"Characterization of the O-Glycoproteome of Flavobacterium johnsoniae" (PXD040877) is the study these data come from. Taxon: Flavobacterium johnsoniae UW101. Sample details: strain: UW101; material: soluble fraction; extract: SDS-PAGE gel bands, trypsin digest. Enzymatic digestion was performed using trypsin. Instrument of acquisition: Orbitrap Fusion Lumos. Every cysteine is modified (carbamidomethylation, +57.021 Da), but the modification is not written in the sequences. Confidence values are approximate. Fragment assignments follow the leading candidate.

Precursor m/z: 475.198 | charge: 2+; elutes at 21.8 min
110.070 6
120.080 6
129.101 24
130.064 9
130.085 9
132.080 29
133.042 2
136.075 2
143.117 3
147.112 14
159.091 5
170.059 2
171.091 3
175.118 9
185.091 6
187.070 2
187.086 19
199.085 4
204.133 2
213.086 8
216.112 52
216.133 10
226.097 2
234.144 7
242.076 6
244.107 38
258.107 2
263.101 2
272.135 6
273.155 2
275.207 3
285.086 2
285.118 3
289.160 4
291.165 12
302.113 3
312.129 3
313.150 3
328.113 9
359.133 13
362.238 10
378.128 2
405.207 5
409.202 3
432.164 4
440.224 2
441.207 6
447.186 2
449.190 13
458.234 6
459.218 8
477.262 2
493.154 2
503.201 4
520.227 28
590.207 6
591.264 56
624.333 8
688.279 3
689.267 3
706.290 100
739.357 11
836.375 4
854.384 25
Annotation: y1 +R 175.118, y2 +N 289.160, y3 +C 449.190, y4 +A 520.227, y5 +A 591.264, y6 +D 706.290, b2 +GW 244.107, b3 +D 359.133, y2-17 272.135, y3-17 432.164, y4-17 503.201, y6-18 688.279, y6-17 689.267, b2-18 226.097, a2 216.112, int. DA 187.070, int. DAA 258.107, int. WD 302.113, immonium C(cam) 133.042, immonium W 159.091
Possible peptides:
1) GWDAACNR - 99%
Monoisotopic mass: 948.3872 Da
Bond coverage: 6 of 7
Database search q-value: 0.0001
Protein: Endonuclease/exonuclease/phosphatase (Fjoh_1565, A5FJM3)
Protein positions: 128-135
Taxon: Flavobacterium johnsoniae
Stretches of unproven order: G1-W2